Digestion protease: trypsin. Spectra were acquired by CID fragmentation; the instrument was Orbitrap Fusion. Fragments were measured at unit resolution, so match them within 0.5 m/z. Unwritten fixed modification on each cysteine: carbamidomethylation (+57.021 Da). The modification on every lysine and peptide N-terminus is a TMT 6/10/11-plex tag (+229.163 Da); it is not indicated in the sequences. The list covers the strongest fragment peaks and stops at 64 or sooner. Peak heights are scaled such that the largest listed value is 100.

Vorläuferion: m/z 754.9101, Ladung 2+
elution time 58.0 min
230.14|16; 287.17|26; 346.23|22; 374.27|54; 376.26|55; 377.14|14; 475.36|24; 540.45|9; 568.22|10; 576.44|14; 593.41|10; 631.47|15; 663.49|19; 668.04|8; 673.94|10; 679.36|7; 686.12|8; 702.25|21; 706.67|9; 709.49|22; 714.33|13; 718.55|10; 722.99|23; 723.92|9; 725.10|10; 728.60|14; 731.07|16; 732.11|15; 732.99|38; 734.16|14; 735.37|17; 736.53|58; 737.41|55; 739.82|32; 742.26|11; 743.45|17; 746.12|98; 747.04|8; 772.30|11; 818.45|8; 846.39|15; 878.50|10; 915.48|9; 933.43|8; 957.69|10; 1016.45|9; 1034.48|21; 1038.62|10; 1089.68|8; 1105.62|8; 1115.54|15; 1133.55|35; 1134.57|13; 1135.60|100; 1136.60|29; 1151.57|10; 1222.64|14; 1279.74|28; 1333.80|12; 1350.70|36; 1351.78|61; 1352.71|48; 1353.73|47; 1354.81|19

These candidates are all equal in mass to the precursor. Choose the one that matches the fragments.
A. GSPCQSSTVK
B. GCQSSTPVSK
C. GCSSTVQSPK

A

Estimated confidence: 99%
Assignments: y8 (1135.60), precursor-H2O²⁺ (746.12), y1 (376.26), b2 (374.27), b9 (1133.55), y8 isotope (1136.60), b1 (287.17), y2 (475.36), a2 (346.23), b8 (1034.48), y4 (663.49), b9-H2O (1115.54), b6 (846.39), y3 (576.44), y1 isotope (377.14), y9 (1222.64), b9 isotope (1134.57), b5-NH3 (742.26), y8²⁺ (568.22), y7 (1038.62), y6 (878.50), b8-H2O (1016.45), b7-H2O (915.48), a6 (818.45), b7 (933.43)